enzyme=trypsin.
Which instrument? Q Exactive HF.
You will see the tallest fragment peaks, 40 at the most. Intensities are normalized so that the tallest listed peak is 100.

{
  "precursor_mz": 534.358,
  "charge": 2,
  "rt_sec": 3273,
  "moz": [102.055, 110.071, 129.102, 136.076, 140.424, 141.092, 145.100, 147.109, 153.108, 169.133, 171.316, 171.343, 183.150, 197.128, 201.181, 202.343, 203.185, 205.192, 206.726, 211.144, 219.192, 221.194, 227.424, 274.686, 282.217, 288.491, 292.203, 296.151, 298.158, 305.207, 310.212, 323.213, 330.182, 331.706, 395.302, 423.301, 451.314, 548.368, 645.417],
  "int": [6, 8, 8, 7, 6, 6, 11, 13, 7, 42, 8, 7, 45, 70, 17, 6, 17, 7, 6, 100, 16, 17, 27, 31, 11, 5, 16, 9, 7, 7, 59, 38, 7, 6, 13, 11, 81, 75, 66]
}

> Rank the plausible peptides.
LPVLPPK[iTRAQ8plex]
Posterior probability: 95%

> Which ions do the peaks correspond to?
| m/z | ion |
|---|---|
| 211.144 | b2 |
| 451.314 | y1 |
| 548.368 | y2 |
| 197.128 | internal-PV |
| 645.417 | y3 |
| 310.212 | b3 |
| 183.150 | a2 |
| 169.133 | internal-PV-CO |
| 292.203 | b3-H2O |
| 395.302 | a4 |
| 282.217 | a3 |
| 423.301 | b4 |

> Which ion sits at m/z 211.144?
That's b2 at m/z 211.144, in other words the first 2 residues (LP), charge 1+.

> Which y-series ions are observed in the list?
y1, y2 and y3.

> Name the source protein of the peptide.
Mimecan (A0A8C2R2F1), residues 184 to 190; number of other genes with the same peptide: 2.